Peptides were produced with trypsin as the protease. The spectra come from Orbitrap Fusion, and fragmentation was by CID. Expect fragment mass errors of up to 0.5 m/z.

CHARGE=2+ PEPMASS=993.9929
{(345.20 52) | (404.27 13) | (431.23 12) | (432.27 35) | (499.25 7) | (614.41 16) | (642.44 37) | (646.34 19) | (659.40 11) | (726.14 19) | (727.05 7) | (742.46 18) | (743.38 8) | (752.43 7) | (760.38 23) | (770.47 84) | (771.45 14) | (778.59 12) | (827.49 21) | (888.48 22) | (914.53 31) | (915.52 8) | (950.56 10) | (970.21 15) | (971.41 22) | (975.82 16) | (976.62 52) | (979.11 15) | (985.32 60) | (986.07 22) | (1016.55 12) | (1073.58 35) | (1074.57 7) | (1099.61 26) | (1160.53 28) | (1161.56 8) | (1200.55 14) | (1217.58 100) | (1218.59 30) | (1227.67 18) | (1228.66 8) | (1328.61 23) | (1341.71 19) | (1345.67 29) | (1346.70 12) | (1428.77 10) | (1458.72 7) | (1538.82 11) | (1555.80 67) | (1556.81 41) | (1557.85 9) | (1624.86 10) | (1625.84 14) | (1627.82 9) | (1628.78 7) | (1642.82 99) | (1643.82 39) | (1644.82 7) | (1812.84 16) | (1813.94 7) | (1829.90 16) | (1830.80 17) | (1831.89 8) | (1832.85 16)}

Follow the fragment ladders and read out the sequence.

Charge 2+ and m/z 993.9929 put the neutral mass of the precursor at 1985.971 Da.

y ions read from the C-terminal end; the starting point is water plus a proton (19.018):
y 431.23: +412.21 = an unread stretch
y 646.34: +215.11 = a gap that could be N + T, or Q + S
y 760.38: +114.04 = N
y 888.48: +128.10 = Q
y 1016.55: +128.07 = Q
y 1073.58: +57.03 = G
y 1160.53: +86.95 = S
y 1217.58: +57.05 = G
y 1345.67: +128.09 = Q
y 1458.72: +113.05 = L/I
y 1555.80: +97.08 = P
y 1642.82: +87.02 = S
Going from the last y ion to the whole peptide (MH+): 344.16 = D with the terminal +229.16

Series: b; read from: N-terminus; start: a proton (1.007):
b1 345.20: +344.19 = D with the terminal +229.16
b2 432.27: +87.07 = S
b4 642.44: +210.17 = a gap that could be L/I + P
b5 770.47: +128.03 = Q
b6 827.49: +57.02 = G
b7 914.53: +87.04 = S
b8 971.41: +56.88 = G
b9 1099.61: +128.20 = Q
b10 1227.67: +128.06 = Q
b11 1341.71: +114.04 = N
b12 1428.77: +87.06 = S
b14 1627.82: +199.05 = a gap that could be A + Q
b16 1812.84: +185.02 = a gap that could be A + N, or G + Q
Step from the last b ion to MH+ less water: 156.13 = R

b 1428.77 plus y 431.23 differs from the neutral mass plus two protons by 127.99 = Q
b 1627.82 plus y 431.23 differs from the neutral mass plus two protons by 71.06 = A

Putting the steps together: [+229.1629]-DSPLQGSGQQNSQA{185.02}R. This is not a full sequence. Any L could be I.

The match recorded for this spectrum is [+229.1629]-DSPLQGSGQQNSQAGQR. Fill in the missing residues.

GQ weighs 185.080, for the gap of 185.02.
Total: 1985.972 Da calculated, 1985.971 Da from the precursor.

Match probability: 99%
Peaks accounted for:
345.20 → b(1)
404.27 → a(2)
431.23 → y(4)
432.27 → b(2)
614.41 → a(4)
642.44 → b(4)
646.34 → y(6)
742.46 → a(5)
752.43 → b(5)-H2O
760.38 → y(7)
770.47 → b(5)
771.45 → b(5) M+1
778.59 → y(15)^2
827.49 → b(6)
888.48 → y(8)
914.53 → b(7)
915.52 → b(7) M+1
971.41 → b(8)
985.32 → prec-H2O^2
1016.55 → y(9)
1073.58 → y(10)
1074.57 → y(10) M+1
1099.61 → b(9)
1160.53 → y(11)
1161.56 → y(11) M+1
1200.55 → y(12)-NH3
1217.58 → y(12)
1218.59 → y(12) M+1
1227.67 → b(10)
1228.66 → b(10) M+1
1328.61 → y(13)-NH3
1341.71 → b(11)
1345.67 → y(13)
1346.70 → y(13) M+1
1428.77 → b(12)
1458.72 → y(14)
1538.82 → b(13)-H2O or y(15)-NH3
1555.80 → y(15)
1624.86 → y(16)-H2O
1625.84 → y(16)-NH3
1627.82 → b(14)
1628.78 → b(14) M+1
1642.82 → y(16)
1643.82 → y(16) M+1
1812.84 → b(16)
1813.94 → b(16) M+1